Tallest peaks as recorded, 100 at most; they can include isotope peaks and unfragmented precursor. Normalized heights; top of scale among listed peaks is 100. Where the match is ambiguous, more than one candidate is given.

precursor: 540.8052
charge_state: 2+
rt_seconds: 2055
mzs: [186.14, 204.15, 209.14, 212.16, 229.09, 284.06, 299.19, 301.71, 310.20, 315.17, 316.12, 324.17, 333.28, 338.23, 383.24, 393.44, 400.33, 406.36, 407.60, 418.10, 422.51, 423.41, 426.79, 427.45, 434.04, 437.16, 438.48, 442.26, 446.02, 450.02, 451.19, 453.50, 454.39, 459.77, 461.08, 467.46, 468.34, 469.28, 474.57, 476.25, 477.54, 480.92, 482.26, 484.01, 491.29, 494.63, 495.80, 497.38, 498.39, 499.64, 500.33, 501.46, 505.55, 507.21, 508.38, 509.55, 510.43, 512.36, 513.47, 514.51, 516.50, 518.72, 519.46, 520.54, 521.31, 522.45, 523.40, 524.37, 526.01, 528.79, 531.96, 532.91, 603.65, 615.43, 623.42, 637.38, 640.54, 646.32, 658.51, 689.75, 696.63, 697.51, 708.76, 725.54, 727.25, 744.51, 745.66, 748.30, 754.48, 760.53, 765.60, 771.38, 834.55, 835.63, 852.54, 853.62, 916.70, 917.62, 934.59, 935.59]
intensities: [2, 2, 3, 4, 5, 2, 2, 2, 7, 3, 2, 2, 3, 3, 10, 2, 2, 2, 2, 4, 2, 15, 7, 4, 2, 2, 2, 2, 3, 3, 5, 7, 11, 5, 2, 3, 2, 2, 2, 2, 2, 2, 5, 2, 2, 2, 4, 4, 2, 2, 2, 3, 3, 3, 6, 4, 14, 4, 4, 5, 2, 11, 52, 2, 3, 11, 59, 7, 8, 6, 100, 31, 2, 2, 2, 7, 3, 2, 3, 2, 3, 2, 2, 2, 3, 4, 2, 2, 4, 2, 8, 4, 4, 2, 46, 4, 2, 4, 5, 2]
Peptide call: (+43.01)-GKSQTILYK (40%); alternatively GK(+43.01)SQTILYK (40%)
From protein: Small ribosomal subunit protein uS7 (rpsG, P21469); Organism: Bacillus subtilis; Observed mass: 1079.596 Da
Explained peaks (best match): [(212.16, "b(2)-17"), (229.09, "b(2)"), (310.20, "y(2)"), (383.24, "y(6)(2+)"), (423.41, "y(3)"), (519.46, "y(4)-17"), (520.54, "y(4)-17 iso1"), (531.96, "precursor-18(2+)"), (637.38, "y(5)"), (658.51, "b(6)"), (754.48, "b(7)-17"), (765.60, "y(6)"), (771.38, "b(7)"), (834.55, "y(7)-18"), (852.54, "y(7)"), (853.62, "y(7) iso1"), (917.62, "b(8)-17"), (934.59, "b(8)"), (935.59, "b(8) iso1")]

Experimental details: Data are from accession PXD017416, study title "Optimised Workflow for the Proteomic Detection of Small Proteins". Taxonomy: Bacillus subtilis subsp. subtilis str. 168. Experimental condition: strain: 168 trp+; material: cells; extract: Lys-C digest; method: LTQ Orbitrap Elite, CID. MS2 fragmentation method: CID. Low-resolution MS/MS; allow 0.5 m/z on fragment masses.